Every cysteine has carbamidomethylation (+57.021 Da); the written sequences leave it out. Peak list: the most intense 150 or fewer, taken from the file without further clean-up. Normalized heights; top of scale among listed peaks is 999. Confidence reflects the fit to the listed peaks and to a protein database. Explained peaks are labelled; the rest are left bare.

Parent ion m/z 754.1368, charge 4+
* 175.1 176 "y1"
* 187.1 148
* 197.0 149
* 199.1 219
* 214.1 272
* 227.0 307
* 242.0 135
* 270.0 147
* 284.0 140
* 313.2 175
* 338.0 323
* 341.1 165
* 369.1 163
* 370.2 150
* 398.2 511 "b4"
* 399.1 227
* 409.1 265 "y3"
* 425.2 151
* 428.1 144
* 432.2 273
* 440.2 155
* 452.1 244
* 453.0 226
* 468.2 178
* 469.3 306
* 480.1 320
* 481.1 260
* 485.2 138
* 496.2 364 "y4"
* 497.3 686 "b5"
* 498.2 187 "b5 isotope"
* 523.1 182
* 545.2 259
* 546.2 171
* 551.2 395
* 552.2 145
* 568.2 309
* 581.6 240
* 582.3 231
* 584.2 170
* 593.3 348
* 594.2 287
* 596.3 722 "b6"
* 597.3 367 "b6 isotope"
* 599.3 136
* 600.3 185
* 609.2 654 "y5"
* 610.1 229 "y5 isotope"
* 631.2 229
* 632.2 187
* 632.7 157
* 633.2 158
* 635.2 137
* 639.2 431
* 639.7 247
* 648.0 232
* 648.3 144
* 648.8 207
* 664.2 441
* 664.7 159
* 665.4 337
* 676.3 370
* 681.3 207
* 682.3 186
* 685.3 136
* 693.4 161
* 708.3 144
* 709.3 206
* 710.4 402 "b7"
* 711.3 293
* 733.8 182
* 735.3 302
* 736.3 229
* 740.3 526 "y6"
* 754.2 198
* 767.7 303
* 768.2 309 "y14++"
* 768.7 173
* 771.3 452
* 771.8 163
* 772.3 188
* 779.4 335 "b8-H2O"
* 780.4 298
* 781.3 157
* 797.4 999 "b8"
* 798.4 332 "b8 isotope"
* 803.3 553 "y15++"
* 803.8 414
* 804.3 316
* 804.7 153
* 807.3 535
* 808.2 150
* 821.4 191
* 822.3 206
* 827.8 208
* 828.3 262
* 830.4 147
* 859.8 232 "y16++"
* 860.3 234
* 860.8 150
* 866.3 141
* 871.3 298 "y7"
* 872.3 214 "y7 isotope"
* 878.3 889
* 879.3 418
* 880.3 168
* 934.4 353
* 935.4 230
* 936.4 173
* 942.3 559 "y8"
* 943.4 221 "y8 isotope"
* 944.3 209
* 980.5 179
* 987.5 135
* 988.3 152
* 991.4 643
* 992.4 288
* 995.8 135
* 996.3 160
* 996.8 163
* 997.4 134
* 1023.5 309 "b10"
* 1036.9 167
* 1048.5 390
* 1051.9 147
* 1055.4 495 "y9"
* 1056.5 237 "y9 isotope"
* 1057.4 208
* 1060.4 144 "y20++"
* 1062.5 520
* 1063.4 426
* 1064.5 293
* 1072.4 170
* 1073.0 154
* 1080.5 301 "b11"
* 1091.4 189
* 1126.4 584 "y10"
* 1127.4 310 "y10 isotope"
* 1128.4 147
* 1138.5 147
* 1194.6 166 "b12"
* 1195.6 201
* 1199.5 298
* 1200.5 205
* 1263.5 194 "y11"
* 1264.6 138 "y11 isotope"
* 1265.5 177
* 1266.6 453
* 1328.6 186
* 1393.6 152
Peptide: KGIVVVNSPEGNTIAAAEHALAMMLSM[Oxidation]SR
How sure: 0.98
Modified residues: oxidation on M27
Chemical formula: C127H217N37O41S3
Theoretical neutral mass: 3012.5195 Da
Precursor mass error: -0.5 ppm
Share of listed intensity explained: 30%
Bond coverage: 22 of 28
Species: Trichodesmium erythraeum
Precursor neutral mass: 3012.518 Da

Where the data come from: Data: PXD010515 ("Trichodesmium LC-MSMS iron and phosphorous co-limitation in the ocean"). Sample: Trichodesmium erythraeum IMS101. The sample: strain: IMS101. The digestion used trypsin. Which instrument? Orbitrap Fusion. The fragment scans are low resolution (about ±0.5 m/z).